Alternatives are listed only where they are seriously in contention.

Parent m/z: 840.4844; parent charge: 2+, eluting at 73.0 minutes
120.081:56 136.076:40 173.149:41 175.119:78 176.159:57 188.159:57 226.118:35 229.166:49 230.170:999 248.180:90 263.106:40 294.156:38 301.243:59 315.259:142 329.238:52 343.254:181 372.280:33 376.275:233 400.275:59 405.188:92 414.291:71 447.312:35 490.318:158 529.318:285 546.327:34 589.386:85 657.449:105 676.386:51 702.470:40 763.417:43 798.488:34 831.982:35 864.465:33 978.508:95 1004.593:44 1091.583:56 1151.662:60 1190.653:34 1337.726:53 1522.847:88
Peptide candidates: {"[+229.1629]-IADFSTNLVNK[+229.1629]": "near certain"}
PTMs: a TMT 6/10/11-plex tag on the N-terminus and a TMT 6/10/11-plex tag on K11; Bond coverage: 10 of 10; Protein: Titin (TTN, A0A5F5PKC5); Organism: Equus caballus
Peak assignments: 376.275: y_1, 490.318: y_2, 589.386: y_3, 702.470: y_4, 1004.593: y_7, 1151.662: y_8, 1337.726: y_10, 343.254: b_1, 414.291: b_2, 529.318: b_3, 676.386: b_4, 763.417: b_5, 864.465: b_6, 978.508: b_7, 1091.583: b_8, 1190.653: b_9, 315.259: a_1, 831.982: p-NH3 2+, 120.081: imm F, 230.170: cleaved tag

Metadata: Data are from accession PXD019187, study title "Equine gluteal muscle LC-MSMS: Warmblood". Taxonomy: Equus caballus. Recorded for this sample: strain: Warmblood; material: gluteus medius muscle; mixed groups: myofibrillar myopathy and control horses in one TMT10 set; extract: RIPA buffer protein extract, tryptic peptides. Digestion enzyme: trypsin. MS used: Q Exactive HF.